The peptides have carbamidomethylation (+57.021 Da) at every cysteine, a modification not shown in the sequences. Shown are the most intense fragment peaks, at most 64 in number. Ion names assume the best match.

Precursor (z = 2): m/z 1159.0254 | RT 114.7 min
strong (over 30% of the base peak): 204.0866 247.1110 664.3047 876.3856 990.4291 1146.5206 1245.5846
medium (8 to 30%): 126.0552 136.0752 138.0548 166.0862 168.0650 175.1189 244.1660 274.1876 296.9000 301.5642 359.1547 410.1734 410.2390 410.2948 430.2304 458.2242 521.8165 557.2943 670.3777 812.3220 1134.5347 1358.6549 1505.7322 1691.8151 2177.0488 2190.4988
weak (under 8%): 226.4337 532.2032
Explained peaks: 136.0752 is imm(Y), 175.1189 is y1, 247.1110 is b2, 274.1876 is y2, 410.1734 is b3, 664.3047 is y5, 812.3220 is b7, 876.3856 is y7, 990.4291 is y8, 1146.5206 is y10, 1245.5846 is y11, 1358.6549 is y12, 1505.7322 is y13, 1691.8151 is y15
Peptide: VM(+15.99)YSEADFIVGVNPDTCEVR
Probability correct: 99%
Modified residues: oxidation on M2
Formula: C99H153N25O35S2
Precursor error: -1.7 ppm
Cleavages seen: 12 of 19
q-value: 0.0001
Neutral mass: 2316.036 Da
Order not shown by the fragments: V1-M2, S4-E5, A6-D7, G11-V12, P14-D15, T16-E18

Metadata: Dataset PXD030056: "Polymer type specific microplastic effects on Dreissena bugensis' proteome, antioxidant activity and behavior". Organism(s): Dreissena rostriformis bugensis. Conditions of this sample: material: digestive gland. Protease: trypsin. For these measurements the instrument was Q Exactive HF-X.